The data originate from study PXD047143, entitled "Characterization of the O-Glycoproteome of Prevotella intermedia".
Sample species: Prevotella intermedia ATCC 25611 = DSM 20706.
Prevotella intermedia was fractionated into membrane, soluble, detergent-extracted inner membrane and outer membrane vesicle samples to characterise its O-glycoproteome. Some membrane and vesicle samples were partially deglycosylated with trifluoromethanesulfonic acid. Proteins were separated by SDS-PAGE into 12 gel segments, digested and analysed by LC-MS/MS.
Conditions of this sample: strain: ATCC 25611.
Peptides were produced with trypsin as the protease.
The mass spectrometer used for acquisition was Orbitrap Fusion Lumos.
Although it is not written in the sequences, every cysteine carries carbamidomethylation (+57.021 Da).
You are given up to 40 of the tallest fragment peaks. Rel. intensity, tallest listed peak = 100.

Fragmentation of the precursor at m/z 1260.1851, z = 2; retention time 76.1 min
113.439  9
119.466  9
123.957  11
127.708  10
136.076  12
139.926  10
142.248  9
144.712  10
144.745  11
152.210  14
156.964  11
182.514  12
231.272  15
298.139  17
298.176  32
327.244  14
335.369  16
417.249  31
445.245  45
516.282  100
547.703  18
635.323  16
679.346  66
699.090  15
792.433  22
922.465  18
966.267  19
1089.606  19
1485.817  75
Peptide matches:
  [Delta:H(2)C(2)]-TLGFAYLELPEAVATDLSTGIIAK, low
Observed mass: 2518.356 Da
Identified fragments:
Imm-Y: 136.076
internal PEA: 298.139
b3: 298.176
a4: 417.249
b4: 445.245
b5: 516.282
b6: 679.346
b7: 792.433
y11: 1089.606
y15: 1485.817